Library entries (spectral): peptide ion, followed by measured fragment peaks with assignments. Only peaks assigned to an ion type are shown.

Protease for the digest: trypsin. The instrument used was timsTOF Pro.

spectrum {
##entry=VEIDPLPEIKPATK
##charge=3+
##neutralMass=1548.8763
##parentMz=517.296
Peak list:
pic 227.101 / 69 (PE internal); pic 248.159 / 94 (y_2); pic 319.195 / 66 (y_3);
pic 326.166 / 119 (IDP internal); pic 384.732 / 68 (y_7-H2O++); pic 398.238 / 50 (y_4-H2O);
pic 416.248 / 635 (y_4); pic 433.748 / 64 (y_8-NH3++); pic 457.223 / 74 (b_4);
pic 468.281 / 104 (PEIK internal); pic 544.343 / 105 (y_5); pic 547.333 / 101 (y_10++);
pic 604.845 / 62 (y_11++); pic 636.370 / 78 (PEIKPA internal); pic 657.422 / 105 (y_6);
pic 768.455 / 55 (y_7-H2O); pic 883.520 / 999 (y_8)
}
Probability: 99%

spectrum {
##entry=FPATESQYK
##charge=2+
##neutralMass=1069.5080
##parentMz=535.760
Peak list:
pic 389.163 / 84 (ATES internal); pic 399.186 / 53 (PATE internal); pic 417.217 / 49 (b_4);
pic 420.225 / 27 (y_3-H2O); pic 421.207 / 50 (y_3-NH3); pic 438.231 / 60 (y_3);
pic 486.214 / 41 (PATES internal); pic 525.263 / 306 (y_4); pic 614.273 / 70 (PATESQ internal);
pic 636.295 / 40 (y_5-H2O); pic 654.305 / 197 (y_5); pic 737.346 / 75 (y_6-H2O);
pic 755.354 / 574 (y_6); pic 808.375 / 192 (y_7-H2O); pic 826.391 / 999 (y_7);
pic 905.433 / 174 (y_8-H2O); pic 923.450 / 161 (y_8)
}
Probability: 99%

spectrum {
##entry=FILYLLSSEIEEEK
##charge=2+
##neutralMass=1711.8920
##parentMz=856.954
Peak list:
pic 233.163 / 92 (a_2); pic 249.157 / 49 (LY-CO internal); pic 259.090 / 22 (EE internal);
pic 261.157 / 173 (b_2); pic 277.154 / 105 (LY internal); pic 374.241 / 472 (b_3);
pic 390.237 / 218 (ILY internal); pic 405.199 / 31 (y_3); pic 503.323 / 70 (ILYL internal);
pic 509.311 / 186 (a_4); pic 534.241 / 157 (y_4); pic 537.306 / 286 (b_4);
pic 622.396 / 116 (a_5); pic 647.322 / 129 (y_5); pic 650.388 / 338 (b_5);
pic 735.483 / 113 (a_6); pic 763.475 / 114 (b_6); pic 776.364 / 105 (y_6);
pic 845.381 / 35 (y_7-H2O); pic 850.502 / 28 (b_7); pic 863.397 / 301 (y_7);
pic 950.426 / 999 (y_8); pic 1045.513 / 81 (y_9-H2O); pic 1048.582 / 21 (b_9-H2O);
pic 1063.511 / 774 (y_9); pic 1066.573 / 22 (b_9); pic 1176.595 / 446 (y_10);
pic 1339.665 / 82 (y_11); pic 1340.665 / 99 (y_11 isotope); pic 1452.742 / 132 (y_12)
}
Probability: 99%

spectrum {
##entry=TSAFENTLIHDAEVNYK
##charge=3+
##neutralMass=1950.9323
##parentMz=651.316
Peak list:
pic 389.179 / 148 (b_4-H2O); pic 407.194 / 170 (b_4); pic 424.218 / 340 (y_3);
pic 453.173 / 118 (HDAE internal); pic 523.281 / 213 (y_4); pic 723.365 / 399 (y_6);
pic 755.868 / 142 (b_14-H2O++); pic 838.394 / 251 (y_7); pic 975.455 / 999 (y_8);
pic 1088.547 / 142 (y_9); pic 1201.620 / 431 (y_10); pic 1528.748 / 360 (b_14);
pic 1545.749 / 511 (y_13); pic 1763.852 / 252 (y_15); pic 1832.875 / 483 (y_16-H2O)
}
Probability: 99%

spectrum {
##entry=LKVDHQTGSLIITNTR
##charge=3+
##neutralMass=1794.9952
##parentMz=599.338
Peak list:
pic 361.204 / 32 (b_6++); pic 480.221 / 25 (VDHQ internal); pic 491.253 / 447 (y_4);
pic 540.298 / 83 (b_10++); pic 586.326 / 66 (y_5-H2O); pic 593.337 / 55 (b_5);
pic 604.339 / 999 (y_5); pic 717.421 / 397 (y_6); pic 719.373 / 38 (y_13-H2O++);
pic 728.377 / 33 (y_13++); pic 830.513 / 148 (y_7); pic 917.529 / 70 (y_8);
pic 948.481 / 358 (b_9-H2O); pic 966.492 / 197 (b_9); pic 974.551 / 72 (y_9);
pic 1061.576 / 74 (b_10-H2O); pic 1075.623 / 53 (y_10); pic 1079.583 / 327 (b_10);
pic 1192.662 / 192 (b_11); pic 1203.667 / 48 (y_11)
}
Probability: 99%